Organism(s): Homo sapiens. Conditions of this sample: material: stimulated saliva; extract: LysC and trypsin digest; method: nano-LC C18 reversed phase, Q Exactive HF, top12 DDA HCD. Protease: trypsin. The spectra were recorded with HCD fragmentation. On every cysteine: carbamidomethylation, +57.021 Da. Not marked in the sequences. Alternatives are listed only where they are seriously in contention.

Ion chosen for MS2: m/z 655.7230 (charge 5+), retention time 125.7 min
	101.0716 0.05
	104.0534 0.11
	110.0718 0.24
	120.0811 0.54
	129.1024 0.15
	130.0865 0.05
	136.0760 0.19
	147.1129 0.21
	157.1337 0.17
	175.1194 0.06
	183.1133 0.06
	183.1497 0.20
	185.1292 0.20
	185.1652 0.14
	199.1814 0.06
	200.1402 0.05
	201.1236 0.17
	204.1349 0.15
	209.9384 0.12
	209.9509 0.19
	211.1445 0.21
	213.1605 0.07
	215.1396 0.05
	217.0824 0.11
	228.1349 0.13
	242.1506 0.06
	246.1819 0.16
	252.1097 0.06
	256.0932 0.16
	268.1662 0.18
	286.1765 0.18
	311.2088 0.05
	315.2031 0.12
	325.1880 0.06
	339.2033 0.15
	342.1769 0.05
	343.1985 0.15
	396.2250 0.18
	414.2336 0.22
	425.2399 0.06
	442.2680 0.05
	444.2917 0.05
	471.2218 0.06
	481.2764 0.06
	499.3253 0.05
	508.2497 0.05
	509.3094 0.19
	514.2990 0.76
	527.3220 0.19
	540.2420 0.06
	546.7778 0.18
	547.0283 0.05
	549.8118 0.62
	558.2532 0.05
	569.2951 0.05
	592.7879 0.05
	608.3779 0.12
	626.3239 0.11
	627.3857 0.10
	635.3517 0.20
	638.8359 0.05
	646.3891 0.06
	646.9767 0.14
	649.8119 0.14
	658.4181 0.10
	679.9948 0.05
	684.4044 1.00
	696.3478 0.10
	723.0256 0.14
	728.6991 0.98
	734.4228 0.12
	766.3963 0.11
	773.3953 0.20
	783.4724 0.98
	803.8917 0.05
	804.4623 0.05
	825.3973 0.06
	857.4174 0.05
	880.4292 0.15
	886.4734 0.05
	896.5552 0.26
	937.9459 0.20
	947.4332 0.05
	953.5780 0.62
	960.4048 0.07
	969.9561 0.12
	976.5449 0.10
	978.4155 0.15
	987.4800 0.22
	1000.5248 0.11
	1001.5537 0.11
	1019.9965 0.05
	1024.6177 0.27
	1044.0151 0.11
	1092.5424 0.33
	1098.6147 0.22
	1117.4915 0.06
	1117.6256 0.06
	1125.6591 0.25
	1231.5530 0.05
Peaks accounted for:
101.07 → immonium Q
110.07 → immonium H
120.08 → immonium F
129.10 → y1-H2O
130.09 → y1-NH3
147.11 → y1
200.14 → a2
228.13 → b2
246.18 → y2
342.18 → b3
425.24 → int(PLVD)
471.22 → b4
540.24 → b5-H2O
558.25 → b5
569.30 → y9++
626.32 → y5
696.35 → y17+++
728.70 → y18+++
766.40 → y19+++
773.40 → y6
857.42 → y22+++
880.43 → y14++
886.47 → y7
937.95 → y15++
960.40 → b9-H2O
978.42 → b9
987.48 → y16++
1000.52 → y8
1044.02 → y17++
1092.54 → y18++
Proposed peptide: LNNQ[Deamidated]SFGTDLPLVDHQVEEHNIFHNEVK
Conf.: 85%
Alternative assignments: LNN[Deamidated]QSFGTDLPLVDHQVEEHNIFHNEVK [10%]
The doubt is over which residue is modified.
Mass error: +2.9 ppm | Explained intensity: 29% | Bond coverage: 18 of 27 | Protein's organism: Homo sapiens